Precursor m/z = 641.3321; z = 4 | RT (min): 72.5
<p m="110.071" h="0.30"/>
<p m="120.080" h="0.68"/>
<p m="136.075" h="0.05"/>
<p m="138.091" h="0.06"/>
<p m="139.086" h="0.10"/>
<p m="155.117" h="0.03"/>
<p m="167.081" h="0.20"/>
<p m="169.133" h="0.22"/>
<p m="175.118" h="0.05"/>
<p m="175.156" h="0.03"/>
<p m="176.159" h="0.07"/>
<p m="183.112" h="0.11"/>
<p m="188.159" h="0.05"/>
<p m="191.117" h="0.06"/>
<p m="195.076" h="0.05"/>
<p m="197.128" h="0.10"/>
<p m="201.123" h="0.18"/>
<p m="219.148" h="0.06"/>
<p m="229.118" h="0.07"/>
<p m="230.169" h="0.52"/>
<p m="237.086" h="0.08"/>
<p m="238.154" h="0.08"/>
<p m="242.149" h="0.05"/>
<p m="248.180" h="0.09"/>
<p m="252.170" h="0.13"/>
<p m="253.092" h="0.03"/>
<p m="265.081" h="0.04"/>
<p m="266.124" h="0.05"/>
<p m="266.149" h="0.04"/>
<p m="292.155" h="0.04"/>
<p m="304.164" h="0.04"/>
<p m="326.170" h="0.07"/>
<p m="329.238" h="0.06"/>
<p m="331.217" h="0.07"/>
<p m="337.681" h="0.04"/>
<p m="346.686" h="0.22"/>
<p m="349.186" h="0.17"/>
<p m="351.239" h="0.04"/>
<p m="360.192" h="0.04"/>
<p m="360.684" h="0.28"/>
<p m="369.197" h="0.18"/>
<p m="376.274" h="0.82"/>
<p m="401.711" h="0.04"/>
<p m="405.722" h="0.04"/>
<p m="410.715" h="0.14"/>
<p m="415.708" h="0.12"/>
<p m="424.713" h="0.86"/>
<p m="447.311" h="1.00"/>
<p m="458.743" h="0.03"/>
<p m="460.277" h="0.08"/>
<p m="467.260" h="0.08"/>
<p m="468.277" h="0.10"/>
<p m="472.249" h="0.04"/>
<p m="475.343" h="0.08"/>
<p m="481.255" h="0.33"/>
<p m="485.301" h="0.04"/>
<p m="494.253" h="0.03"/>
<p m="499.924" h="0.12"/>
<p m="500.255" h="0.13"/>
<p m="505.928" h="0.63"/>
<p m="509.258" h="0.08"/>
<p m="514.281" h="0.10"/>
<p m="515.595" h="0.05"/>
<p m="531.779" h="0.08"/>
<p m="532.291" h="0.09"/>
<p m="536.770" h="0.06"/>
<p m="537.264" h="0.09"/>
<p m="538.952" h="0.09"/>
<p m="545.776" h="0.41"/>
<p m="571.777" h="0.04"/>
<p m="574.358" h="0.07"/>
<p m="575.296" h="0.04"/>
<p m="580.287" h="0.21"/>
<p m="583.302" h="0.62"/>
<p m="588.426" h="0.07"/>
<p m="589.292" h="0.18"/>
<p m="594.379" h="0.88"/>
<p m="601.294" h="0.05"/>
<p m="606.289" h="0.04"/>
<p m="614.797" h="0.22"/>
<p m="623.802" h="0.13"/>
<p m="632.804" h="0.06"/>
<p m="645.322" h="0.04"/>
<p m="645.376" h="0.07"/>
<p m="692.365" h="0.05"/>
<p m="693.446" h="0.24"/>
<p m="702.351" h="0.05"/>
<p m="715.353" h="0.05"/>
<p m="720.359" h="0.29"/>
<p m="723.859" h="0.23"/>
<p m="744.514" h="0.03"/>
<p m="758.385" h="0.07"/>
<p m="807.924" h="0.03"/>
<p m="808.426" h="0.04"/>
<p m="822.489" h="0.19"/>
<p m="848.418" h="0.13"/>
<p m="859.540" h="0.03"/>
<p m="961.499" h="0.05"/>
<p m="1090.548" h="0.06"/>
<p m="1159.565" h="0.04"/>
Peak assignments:
376.274  y(1) +K[TMT6plex]
447.311  y(2) +A
594.379  y(3) +F
693.446  y(4) +V
822.489  y(5) +E
331.217  b(1) +[TMT6plex]-T
468.277  b(2) +H
583.302  b(3) +D
292.155  b(3)²⁺
720.359  b(4) +H
360.684  b(4)²⁺
848.418  b(5) +Q
424.713  b(5)²⁺
961.499  b(6) +L
481.255  b(6)²⁺
1090.548  b(7) +E
545.776  b(7)²⁺
589.292  b(8)²⁺ +S
632.804  b(9)²⁺ +S
702.351  b(4)-H2O
415.708  b(5)-H2O²⁺
472.249  b(6)-H2O²⁺
536.770  b(7)-H2O²⁺
537.264  b(7)-NH3²⁺
1159.565  b(8)-H2O
580.287  b(8)-H2O²⁺
623.802  b(9)-H2O²⁺
723.859  b(11)-H3PO4²⁺
692.365  a(4)
169.133  int PV-CO
183.112  int SL-H2O
197.128  int PV
201.123  int SL
229.118  int VE
242.149  int QL
253.092  int HD
266.124  int HQ
326.170  int PVE
110.071  immonium H
120.080  immonium F
230.169  whole tag
Likeliest peptide: [TMT6plex]-THDHQLESSLS[Phospho]PVEVFAK[TMT6plex] (about even, 45%); alternatively [TMT6plex]-THDHQLESS[Phospho]LSPVEVFAK[TMT6plex] (less likely, 30%); alternatively [TMT6plex]-THDHQLES[Phospho]SLSPVEVFAK[TMT6plex] (less likely, 25%)
Protein's organism: Homo sapiens

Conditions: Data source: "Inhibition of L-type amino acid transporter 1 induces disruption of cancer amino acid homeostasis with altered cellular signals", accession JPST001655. The material is from Homo sapiens. Experimental condition: material: biliary tract cancer cells; strain: KKU-213; time: 30 min; extract: Fe(III)-IMAC phosphopeptide enrichment. For digestion, trypsin was used. MS used: Q Exactive.